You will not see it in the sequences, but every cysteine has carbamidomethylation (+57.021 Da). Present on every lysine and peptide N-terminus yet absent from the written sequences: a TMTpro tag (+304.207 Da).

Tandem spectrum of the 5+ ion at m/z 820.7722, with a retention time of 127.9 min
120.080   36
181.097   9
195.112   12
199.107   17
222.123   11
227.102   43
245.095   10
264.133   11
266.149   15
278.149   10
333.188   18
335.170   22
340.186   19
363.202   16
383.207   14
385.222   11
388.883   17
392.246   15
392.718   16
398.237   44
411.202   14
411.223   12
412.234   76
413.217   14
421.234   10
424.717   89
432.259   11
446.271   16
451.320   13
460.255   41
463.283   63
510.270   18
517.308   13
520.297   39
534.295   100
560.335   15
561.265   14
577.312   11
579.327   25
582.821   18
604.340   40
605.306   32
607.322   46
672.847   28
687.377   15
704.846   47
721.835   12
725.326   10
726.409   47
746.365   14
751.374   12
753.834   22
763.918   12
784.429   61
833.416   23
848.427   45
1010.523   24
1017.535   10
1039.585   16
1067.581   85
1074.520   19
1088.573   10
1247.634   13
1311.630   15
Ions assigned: {"333.188": "y3 +ASR", "446.271": "y4 +L", "517.308": "y5 +A", "604.340": "y6 +S", "751.374": "y7 +M(ox)", "848.427": "y8 +P", "424.717": "y8++", "1074.520": "y10 +PE", "753.834": "y14++", "392.246": "b1 +S", "463.283": "b2 +A", "560.335": "b3 +P", "687.377": "y7-CH4SO", "784.429": "y8-CH4SO", "392.718": "y8-CH4SO++", "1010.523": "y10-CH4SO", "1311.630": "y13-H3PO4", "704.846": "y14-H3PO4++", "721.835": "y14-CH4SO++", "726.409": "b5-H3PO4", "1067.581": "b8-H3PO4", "266.149": "APP internal", "340.186": "PEL internal", "363.202": "PPPA internal", "411.223": "PELA internal", "413.217": "PPAF internal", "460.255": "PPPPA internal", "510.270": "PPPAF internal", "607.322": "PPPPAF internal", "120.080": "imm. F"}
Plausible peptides:
1) SAPPS(ph)PPFPPPPAFPELAACT(ph)PPAS(ph)PEPM(ox)SALASR, 0.90
Monoisotopic mass: 4098.8276 Da
Share of listed intensity explained: 55%
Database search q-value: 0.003
From protein: Palladin (PALLD, Q8WX93)
Species: Homo sapiens
Residues whose order the peaks leave open: P4-T21, P22-S25, P26-E27, A33-R35

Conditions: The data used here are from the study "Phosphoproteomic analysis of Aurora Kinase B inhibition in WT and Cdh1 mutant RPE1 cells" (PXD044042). The sample was obtained from Homo sapiens. Conditions of this sample: strain: RPE1; material: cells; tmt mix: wild type and Cdh1 mutant, barasertib and untreated. Digestion enzyme: trypsin. Spectra were acquired by HCD fragmentation; the instrument was Orbitrap Eclipse.